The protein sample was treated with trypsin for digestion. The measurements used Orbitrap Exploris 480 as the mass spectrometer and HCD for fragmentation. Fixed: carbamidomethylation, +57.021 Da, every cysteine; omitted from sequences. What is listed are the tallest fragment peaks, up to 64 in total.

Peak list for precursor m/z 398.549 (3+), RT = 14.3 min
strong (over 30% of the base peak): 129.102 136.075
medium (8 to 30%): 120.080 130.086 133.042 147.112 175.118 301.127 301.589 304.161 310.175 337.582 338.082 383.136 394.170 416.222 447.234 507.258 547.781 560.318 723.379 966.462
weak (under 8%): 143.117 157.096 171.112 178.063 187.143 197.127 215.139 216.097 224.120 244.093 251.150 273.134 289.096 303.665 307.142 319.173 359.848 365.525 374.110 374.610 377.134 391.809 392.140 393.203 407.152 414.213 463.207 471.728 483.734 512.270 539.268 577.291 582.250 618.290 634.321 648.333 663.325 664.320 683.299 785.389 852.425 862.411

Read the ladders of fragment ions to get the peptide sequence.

The precursor is at m/z 398.549, its charge is 3+, and its neutral mass is 1192.625 Da.

From a start of water plus a proton (19.018), the y ions read from the C-terminal end:
y1 147.112: +128.094 = K
y2 310.175: +163.063 = Y
y3 447.234: +137.059 = H
y4 560.318: +113.084 = L/I
y5 723.379: +163.061 = Y
y6 852.425: +129.046 = E
y7 966.462: +114.037 = N
MH+ - last y ion: 227.17 = tentatively K + V, order unknown

Combined: [gap 227.17]NEYLHYK. These steps give only the mass of each gap. Mass does not tell L from I, so L stands for either.

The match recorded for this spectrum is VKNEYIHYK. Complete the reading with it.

227.17 Da is VK, whose residues add up to 227.163.
Whole peptide: calculated 1192.624 Da, measured 1192.625.

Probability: 99%
Assigned peaks: 147.11 [y1], 310.18 [y2], 447.23 [y3], 224.12 [y3^2], 560.32 [y4], 723.38 [y5], 852.43 [y6], 966.46 [y7], 483.73 [y7^2], 547.78 [y8^2], 365.53 [y8^3], 634.32 [b5], 129.10 [y1-18], 130.09 [y1-17], 539.27 [y8-17^2], 407.15 [NEY internal], 414.21 [YIH internal], 136.08 [immonium Y]